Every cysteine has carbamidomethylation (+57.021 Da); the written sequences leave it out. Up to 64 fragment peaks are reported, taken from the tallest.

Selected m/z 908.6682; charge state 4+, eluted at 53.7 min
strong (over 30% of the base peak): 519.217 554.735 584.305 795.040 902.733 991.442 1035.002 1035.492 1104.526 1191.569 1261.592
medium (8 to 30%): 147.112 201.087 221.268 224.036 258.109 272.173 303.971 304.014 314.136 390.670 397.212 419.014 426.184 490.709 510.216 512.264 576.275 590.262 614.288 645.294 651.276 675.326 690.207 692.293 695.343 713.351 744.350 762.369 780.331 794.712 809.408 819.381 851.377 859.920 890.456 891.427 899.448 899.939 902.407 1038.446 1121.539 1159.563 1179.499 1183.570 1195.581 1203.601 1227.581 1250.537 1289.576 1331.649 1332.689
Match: HQQEQEAEGAAAPTDPEMVTLHPEPSSTM(ox)GQVGR, 90%
Chemical formula: C149H235N45O57S2
Calculated monoisotopic mass: 3630.6315 Da
Error: +3.4 ppm
Share of listed intensity explained: 44%
Bond coverage: 12 of 33
Measured neutral mass: 3630.644 Da
Residues the ladder does not order: H1-Q5, T14-D15, P16-H22, P23-E24, P25-R34
Peak annotations: 1035.492 = y10, 1261.592 = y12, 1035.002 = y19^2, 762.369 = y21^3, 1191.569 = y22^2, 794.712 = y22^3, 651.276 = b5, 780.331 = b6, 390.670 = b6^2, 851.377 = b7, 426.184 = b7^2, 490.709 = b8^2, 519.217 = b9^2, 554.735 = b10^2, 1179.499 = b11, 590.262 = b11^2, 1250.537 = b12, 1159.563 = y22-CH4SO^2, 1289.576 = y25-NH3^2, 510.216 = b9-H2O^2, 258.109 = internal-QE, 314.136 = internal-PTD
Likely co-fragmented peptide: EAVGEGAVLYEDPPDQK, charge 2, m/z 908.93; its peaks: 147.112 = y1, 201.087 = b2, 584.305 = y5, 713.351 = b8, 991.442 = y8, 1104.526 = y9, 1203.601 = y10, 1331.649 = y12

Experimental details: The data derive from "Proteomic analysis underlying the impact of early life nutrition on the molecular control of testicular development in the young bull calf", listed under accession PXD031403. Origin (species): Bos taurus. Sample details: material: testes parenchyma. Proteins were digested with trypsin. Fragmentation was carried out by HCD, with Q Exactive as the instrument.